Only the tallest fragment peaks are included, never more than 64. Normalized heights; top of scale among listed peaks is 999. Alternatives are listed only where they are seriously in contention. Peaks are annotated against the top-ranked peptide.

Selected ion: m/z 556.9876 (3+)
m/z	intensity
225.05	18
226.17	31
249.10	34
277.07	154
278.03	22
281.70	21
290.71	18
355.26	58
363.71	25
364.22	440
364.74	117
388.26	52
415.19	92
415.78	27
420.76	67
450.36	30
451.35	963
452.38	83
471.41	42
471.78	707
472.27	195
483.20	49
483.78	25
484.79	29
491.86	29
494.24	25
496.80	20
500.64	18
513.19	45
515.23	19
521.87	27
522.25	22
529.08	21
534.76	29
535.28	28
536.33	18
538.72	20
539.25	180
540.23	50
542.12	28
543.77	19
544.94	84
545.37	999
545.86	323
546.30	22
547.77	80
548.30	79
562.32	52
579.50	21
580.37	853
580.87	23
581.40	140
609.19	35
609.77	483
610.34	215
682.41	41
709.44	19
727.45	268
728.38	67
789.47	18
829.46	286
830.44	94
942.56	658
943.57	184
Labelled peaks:
y(1) +K(tmtpro): 451.35
y(1)²⁺: 226.17
y(2) +E: 580.37
y(3) +F: 727.45
y(3)²⁺: 364.22
y(4)²⁺ +L: 420.76
y(5)²⁺ +F: 494.24
b(3) +(tmtpro)-YVD: 682.41
b(4) +F: 829.46
b(4)²⁺: 415.19
b(5) +L: 942.56
b(5)²⁺: 471.78
b(6)²⁺ +F: 545.37
b(7)²⁺ +E: 609.77
y(2)-H2O: 562.32
y(1) 13C: 452.38
y(3) 13C: 728.38
b(4) 13C: 830.44
b(5) 13C: 943.57
Ranked matches: {"(tmtpro)-YVDFLFEK(tmtpro)": "confident, 99%"}
Modifications: a TMTpro tag on the N-terminus and a TMTpro tag on K8
Molecular formula: C69[13C]14H123N11[15N]4O20
Intensity explained: 71%
Cleavages seen: 5 of 7
Protein: Metal-dependent hydrolase (KY5_3994, A0A291QBK6)
Protein's organism: Streptomyces formicae
Observed mass: 1667.941 Da
Order not shown by the fragments: Y1-D3

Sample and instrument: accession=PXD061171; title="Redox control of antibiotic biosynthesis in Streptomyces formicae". Sample from Streptomyces formicae. The sample: material: whole-cell biomass; medium: SFM agar; time: 5 days growth. Peptides were generated by digestion with trypsin. Spectra were recorded on Orbitrap Eclipse using CID fragmentation. Fragment masses are of low resolution, good to about 0.5 m/z.